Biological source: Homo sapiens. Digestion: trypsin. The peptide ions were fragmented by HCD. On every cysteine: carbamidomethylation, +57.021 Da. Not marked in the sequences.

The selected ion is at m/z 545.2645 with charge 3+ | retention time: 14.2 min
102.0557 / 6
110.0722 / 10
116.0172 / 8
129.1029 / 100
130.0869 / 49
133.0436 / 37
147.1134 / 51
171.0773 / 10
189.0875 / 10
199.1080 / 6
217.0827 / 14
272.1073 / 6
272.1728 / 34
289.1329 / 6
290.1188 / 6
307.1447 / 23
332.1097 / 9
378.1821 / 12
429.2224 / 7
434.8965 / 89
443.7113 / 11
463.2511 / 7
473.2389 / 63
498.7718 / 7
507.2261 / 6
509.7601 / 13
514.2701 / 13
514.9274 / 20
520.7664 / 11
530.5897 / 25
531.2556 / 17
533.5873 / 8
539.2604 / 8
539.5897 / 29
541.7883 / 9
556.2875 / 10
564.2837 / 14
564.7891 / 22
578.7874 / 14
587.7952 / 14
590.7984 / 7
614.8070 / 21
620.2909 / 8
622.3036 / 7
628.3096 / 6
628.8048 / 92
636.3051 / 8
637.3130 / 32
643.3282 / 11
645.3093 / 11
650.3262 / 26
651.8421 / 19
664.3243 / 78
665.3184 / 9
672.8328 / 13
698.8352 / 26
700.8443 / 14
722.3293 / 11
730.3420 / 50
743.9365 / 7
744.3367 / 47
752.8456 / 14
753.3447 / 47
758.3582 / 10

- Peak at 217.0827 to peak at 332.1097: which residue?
  The gap equals 115.0270 and corresponds to aspartate (D), which has a residue mass of 115.0269.

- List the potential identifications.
  TDDQRNRLQEACK (firm, 99%)

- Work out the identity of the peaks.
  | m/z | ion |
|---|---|
| 129.1029 | y1-H2O |
| 628.8048 | b10++ |
| 434.8965 | y10+++ |
| 664.3243 | b11++ |
| 473.2389 | y11+++ |
| 147.1134 | y1 |
| 130.0869 | y1-NH3 |
| 744.3367 | b12++ |
| 133.0436 | imm(C(cam)) |
| 539.5897 | p-NH3+++ |
| 307.1447 | y2 |
| 651.8421 | y10++ |
| 700.8443 | y11-NH3++ |
| 564.2837 | b9++ |
| 217.0827 | b2 |
| 509.7601 | y8++ |
| 378.1821 | y3 |
| 643.3282 | y10-NH3++ |
| 443.7113 | b7++ |
| 758.3582 | y12-NH3++ |
| 189.0875 | a2 |
| 332.1097 | b3 |
| 539.2604 | p-H2O+++ |
| 620.2909 | b10-NH3++ |
| 290.1188 | y2-NH3 |
| 507.2261 | y4 |
| 289.1329 | y2-H2O |
| 102.0557 | imm(E) |